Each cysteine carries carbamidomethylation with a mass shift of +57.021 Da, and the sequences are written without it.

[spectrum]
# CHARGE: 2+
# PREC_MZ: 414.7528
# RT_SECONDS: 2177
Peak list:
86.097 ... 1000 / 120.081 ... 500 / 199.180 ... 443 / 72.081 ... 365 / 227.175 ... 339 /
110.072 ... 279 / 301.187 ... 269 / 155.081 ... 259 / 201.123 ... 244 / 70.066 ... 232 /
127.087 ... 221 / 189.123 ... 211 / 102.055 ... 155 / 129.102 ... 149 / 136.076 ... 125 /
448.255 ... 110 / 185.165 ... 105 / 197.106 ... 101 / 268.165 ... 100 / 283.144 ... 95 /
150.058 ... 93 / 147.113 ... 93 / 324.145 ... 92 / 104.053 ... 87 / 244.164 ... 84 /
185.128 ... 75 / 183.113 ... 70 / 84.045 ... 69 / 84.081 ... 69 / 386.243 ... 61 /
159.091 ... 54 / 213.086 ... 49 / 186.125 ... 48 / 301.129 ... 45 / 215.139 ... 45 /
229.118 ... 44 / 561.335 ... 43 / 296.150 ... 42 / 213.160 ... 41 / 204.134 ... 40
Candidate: GPLLFPGK
ID confidence: almost certain
Formula: C41H65N9O9
Calculated mass: 827.4905 Da
Explained intensity: 61%
Cleavages seen: 7 of 7
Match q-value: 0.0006
Taxon: Psylliodes chrysocephalus
Precursor neutral mass: 827.491 Da
Assigned peaks: 70.066 (P immonium), 84.081 (K-NH3 immonium), 86.097 (L/I immonium), 120.081 (F immonium), 127.087 (a2), 129.102 (y1-H2O), 147.113 (y1), 155.081 (b2), 186.125 (y2-H2O), 199.180 (int. LL-CO), 204.134 (y2), 227.175 (int. LL), 268.165 (b3), 301.187 (y3), 386.243 (y7^2+), 448.255 (y4), 561.335 (y5)

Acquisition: The specimen is from Psylliodes chrysocephalus. Sample details: material: whole body, adult females (pool of 4). Protease: trypsin. Fragmentation was carried out by HCD, with Q Exactive as the instrument.